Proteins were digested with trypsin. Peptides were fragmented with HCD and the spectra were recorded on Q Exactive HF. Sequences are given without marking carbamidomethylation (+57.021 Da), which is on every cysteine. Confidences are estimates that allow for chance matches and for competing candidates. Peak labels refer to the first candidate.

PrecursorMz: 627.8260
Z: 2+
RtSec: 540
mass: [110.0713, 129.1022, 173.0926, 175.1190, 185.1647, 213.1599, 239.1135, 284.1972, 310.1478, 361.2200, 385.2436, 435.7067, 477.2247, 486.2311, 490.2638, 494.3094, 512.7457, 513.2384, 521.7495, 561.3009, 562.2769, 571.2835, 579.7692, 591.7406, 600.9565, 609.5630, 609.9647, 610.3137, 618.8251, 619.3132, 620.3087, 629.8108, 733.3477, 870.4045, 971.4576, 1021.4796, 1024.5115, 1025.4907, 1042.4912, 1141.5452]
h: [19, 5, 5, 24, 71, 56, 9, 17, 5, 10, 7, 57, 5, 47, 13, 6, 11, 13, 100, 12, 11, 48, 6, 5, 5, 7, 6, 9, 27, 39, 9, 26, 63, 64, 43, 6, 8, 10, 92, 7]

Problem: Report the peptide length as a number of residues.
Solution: 11 amino acid residues.

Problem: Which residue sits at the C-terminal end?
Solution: It is arginine (R).

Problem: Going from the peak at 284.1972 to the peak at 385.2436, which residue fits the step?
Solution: The spacing comes out at 101.0464. That corresponds to threonine (T), residue mass 101.0477.

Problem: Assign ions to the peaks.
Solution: y(1) +R at 175.12, y(3) +SV at 361.22, y(4) +E at 490.26, y(6) +NE at 733.35, y(7) +H at 870.40, y(7)²⁺ at 435.71, y(8) +T at 971.46, y(8)²⁺ at 486.23, y(9) +A at 1042.49, y(9)²⁺ at 521.75, y(10)²⁺ +V at 571.28, b(2) +IV at 213.16, b(3) +A at 284.20, b(4) +T at 385.24, y(8)-H2O²⁺ at 477.22, y(9)-H2O²⁺ at 512.75, y(9)-NH3²⁺ at 513.24, y(10)-H2O²⁺ at 562.28, a(2) at 185.16, prec-H2O²⁺ at 618.83, internal AT at 173.09, internal TH at 239.11, Imm-H at 110.07

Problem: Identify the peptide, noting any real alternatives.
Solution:
  IVATHNEESVR, probability 99%